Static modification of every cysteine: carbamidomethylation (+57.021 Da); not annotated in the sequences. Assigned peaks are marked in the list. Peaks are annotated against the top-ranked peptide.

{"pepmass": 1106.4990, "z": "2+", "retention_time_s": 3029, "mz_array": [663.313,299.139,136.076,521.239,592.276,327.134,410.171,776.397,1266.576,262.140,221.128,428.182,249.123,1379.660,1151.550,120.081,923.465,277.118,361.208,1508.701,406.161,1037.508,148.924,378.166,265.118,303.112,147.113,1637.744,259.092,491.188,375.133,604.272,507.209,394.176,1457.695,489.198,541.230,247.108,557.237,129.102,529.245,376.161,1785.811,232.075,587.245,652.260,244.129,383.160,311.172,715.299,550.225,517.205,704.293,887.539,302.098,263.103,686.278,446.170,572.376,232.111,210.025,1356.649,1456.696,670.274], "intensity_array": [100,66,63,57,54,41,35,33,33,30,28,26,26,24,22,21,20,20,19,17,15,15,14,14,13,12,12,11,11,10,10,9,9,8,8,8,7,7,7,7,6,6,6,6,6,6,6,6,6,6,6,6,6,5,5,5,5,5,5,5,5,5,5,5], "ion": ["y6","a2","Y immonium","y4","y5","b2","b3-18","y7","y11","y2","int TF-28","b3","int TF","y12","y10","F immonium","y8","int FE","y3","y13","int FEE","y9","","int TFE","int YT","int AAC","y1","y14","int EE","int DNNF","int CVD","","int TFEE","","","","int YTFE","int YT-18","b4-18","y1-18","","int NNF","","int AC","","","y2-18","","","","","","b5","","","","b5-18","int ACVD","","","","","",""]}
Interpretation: YYTFEELDNNFIAACVDK 99%
Chemical formula: C100H142N22O33S
Bond coverage: 16 of 17
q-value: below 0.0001
Source protein: Isoleucine--tRNA ligase (ileS, A0AAD1BKA8)
Residues: 443-460
Species: Prevotella intermedia
Precursor neutral mass: 2210.983 Da
Order not fixed by the main ion series: none

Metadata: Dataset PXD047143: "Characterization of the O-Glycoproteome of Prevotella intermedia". The sample is from Prevotella intermedia ATCC 25611 = DSM 20706. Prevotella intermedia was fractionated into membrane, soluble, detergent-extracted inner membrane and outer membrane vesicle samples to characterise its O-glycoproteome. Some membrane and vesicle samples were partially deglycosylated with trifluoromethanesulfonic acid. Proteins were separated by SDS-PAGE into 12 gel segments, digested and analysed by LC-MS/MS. Recorded for this sample: strain: ATCC 25611. Protease used: trypsin. Instrument used: Orbitrap Fusion Lumos.